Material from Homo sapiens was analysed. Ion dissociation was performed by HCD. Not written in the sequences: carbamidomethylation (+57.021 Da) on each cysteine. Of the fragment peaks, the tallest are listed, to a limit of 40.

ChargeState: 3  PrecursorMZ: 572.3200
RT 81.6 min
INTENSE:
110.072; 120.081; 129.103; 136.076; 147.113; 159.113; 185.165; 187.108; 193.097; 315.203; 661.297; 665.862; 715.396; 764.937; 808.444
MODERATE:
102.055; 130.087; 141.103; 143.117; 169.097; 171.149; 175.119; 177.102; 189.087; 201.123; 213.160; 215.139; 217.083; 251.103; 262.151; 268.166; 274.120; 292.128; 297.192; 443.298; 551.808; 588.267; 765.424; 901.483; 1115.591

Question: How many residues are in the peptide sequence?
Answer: 15 residues.

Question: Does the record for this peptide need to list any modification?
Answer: No, nothing to report.

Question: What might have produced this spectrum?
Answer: VSVVDLTCRLEKPAK
P(correct): 99%

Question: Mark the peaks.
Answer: 147.113 y1, 315.203 y3, 443.298 y4, 551.808 y9++, 665.862 y11++, 715.396 y12++, 764.937 y13++, 808.444 y14++, 187.108 b2, 129.103 y1-H2O, 130.087 y1-NH3, 201.123 y2-NH3, 297.192 y3-H2O, 169.097 b2-H2O, 268.166 b3-H2O, 159.113 a2, 215.139 LT internal, 102.055 Imm-E

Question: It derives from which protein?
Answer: Glyceraldehyde-3-phosphate dehydrogenase (GAPDH, P04406), residues 240 to 254.

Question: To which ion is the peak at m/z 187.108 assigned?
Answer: mz=187.108; ion=b2; description=the first 2 residues (VS), charge 1+

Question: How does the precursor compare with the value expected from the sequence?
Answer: m/z (calc) = 572.3222; error = -3.8 ppm.